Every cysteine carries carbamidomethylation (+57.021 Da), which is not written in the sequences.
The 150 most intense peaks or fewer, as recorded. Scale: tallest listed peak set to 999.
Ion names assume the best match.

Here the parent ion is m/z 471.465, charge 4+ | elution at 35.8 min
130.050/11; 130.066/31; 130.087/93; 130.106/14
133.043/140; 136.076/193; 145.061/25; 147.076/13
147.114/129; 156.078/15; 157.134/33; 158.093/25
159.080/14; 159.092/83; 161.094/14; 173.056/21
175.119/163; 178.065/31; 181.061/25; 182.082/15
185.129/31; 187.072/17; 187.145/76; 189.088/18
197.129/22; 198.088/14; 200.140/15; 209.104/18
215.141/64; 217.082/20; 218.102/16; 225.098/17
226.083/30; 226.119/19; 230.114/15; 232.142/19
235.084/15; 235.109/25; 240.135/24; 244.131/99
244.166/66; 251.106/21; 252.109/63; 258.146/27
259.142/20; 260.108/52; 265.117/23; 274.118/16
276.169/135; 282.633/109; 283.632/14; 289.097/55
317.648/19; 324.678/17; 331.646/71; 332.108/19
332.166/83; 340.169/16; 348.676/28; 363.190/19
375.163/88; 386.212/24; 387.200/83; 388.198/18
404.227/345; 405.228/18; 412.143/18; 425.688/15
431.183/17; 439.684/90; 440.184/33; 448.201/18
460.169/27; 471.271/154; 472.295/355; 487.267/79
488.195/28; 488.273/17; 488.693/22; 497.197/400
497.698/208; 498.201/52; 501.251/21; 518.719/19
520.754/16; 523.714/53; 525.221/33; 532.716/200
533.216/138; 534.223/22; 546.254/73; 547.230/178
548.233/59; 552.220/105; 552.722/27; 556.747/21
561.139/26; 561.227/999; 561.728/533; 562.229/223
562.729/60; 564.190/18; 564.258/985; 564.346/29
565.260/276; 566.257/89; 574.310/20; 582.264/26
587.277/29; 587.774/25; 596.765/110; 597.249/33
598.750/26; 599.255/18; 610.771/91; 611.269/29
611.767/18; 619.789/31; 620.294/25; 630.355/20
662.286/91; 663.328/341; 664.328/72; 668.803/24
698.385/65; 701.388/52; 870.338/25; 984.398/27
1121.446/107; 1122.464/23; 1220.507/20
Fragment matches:
- b10(2+), 561.23
- y4, 564.26
- b10(2+)+i, 561.73
- b8(2+), 497.20
- y3, 404.23
- y5, 663.33
- y4+i, 565.26
- b10(2+)+2i, 562.23
- b8(2+)+i, 497.70
- b9(2+), 532.72
- y4-17, 547.23
- y1, 175.12
- imm(C(cam)), 133.04
- b9(2+)+i, 533.22
- y2, 276.17
- y4(2+), 282.63
- b10, 1121.45
- b10-18(2+), 552.22
- b5, 662.29
- b7(2+), 439.68
- b6(2+), 375.16
- y5(2+), 332.17
- y3-17, 387.20
- y4-18, 546.25
- y5+i, 664.33
- b5(2+), 331.65
- b2, 252.11
- b10(2+)+3i, 562.73
- y4-17+i, 548.23
- int(CQ), 289.10
- b9-18(2+), 523.71
- b8(2+)+2i, 498.20
- int(VC), 260.11
- b7(2+)+i, 440.18
- b4, 525.22
- b8-18(2+), 488.20
- b10-18(2+)+i, 552.72
- y1-17, 158.09
- y3-18, 386.21
- b8-18(2+)+i, 488.69
- y2-17, 259.14
- int(SE), 217.08
- b11, 1220.51
- int(SED), 332.11
- b3, 412.14
- int(SE-28), 189.09
- y3+i, 405.23
- int(HS), 225.10
- int(DA), 187.07
- y4-17(2+), 274.12
- int(QT), 230.11
- b2-17, 235.08
Assignment: HNCIHSEDAGVVCQTR
Confidence in the match: 0.99
Competing matches: none
PTMs: only the fixed ones | Elemental formula: C74H119N27O27S2 | Matched intensity: 69% | Backbone bonds with an ion: 14 of 15 | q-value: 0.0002 | Source protein: SRCR domain-containing protein (NEMVEDRAFT_v1g109213, A7S8Y4) | Residues: 88-103 | Residues whose order the peaks leave open: H1-N2

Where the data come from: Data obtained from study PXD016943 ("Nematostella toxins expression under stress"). The origin of the sample is Nematostella vectensis. The sample: material: whole polyps (3 females pooled); strain: North Carolina population; treatment: control (20 °C, normal conditions). Enzyme: trypsin. The spectra come from Q Exactive, and fragmentation was by HCD.